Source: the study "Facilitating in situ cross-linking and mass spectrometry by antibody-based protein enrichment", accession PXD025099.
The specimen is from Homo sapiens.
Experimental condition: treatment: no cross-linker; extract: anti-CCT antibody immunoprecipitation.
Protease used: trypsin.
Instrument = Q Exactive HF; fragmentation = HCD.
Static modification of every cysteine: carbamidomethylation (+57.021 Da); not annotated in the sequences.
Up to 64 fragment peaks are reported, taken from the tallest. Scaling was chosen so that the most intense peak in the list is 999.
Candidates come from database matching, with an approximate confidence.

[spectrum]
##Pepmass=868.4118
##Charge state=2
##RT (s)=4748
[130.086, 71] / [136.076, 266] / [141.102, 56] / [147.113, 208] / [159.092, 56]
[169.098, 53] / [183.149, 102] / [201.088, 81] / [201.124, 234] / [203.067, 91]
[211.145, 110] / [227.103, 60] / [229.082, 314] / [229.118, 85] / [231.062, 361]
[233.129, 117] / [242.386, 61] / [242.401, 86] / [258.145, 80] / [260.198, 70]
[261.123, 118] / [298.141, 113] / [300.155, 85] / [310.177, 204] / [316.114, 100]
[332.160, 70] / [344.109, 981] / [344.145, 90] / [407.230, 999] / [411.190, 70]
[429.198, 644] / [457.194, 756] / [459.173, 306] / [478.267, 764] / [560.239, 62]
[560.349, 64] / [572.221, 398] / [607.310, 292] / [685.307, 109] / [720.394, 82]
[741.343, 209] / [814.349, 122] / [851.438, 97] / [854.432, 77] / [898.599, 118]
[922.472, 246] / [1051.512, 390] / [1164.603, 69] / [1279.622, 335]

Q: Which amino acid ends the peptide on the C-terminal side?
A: Lysine (K)

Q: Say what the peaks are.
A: 147.113 y1+ +K, 310.177 y2+ +Y, 407.230 y3+ +P, 478.267 y4+ +A, 607.310 y5+ +E, 720.394 y6+ +L, 851.438 y7+ +M, 922.472 y8+ +A, 1051.512 y9+ +E, 1164.603 y10+ +I, 1279.622 y11+ +D, 229.082 b2+ +(ac)-AD, 344.109 b3+ +D, 457.194 b4+ +I, 572.221 b5+ +D, 685.307 b6+ +I, 814.349 b7+ +E, 130.086 y1-NH3+, 201.088 a2+, 316.114 a3+, 429.198 a4+, 141.102 internal AP-CO, 169.098 internal AP, 201.124 internal DI-CO, 203.067 internal DD-CO, 229.118 internal DI, 231.062 internal DD, 233.129 internal PY-CO, 261.123 internal PY, 298.141 internal EAP, 332.160 internal APY, 344.145 internal DDI, 459.173 internal DDID, 136.076 imm Y

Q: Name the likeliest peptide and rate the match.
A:
1) (ac)-ADDIDIEAMLEAPYK: secure, 99%

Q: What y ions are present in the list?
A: y1, y2, y3, y4, y5, y6, y7, y8, y9, y10 and y11.

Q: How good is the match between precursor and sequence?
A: The computed m/z is 868.4084; the error is therefore +3.9 ppm.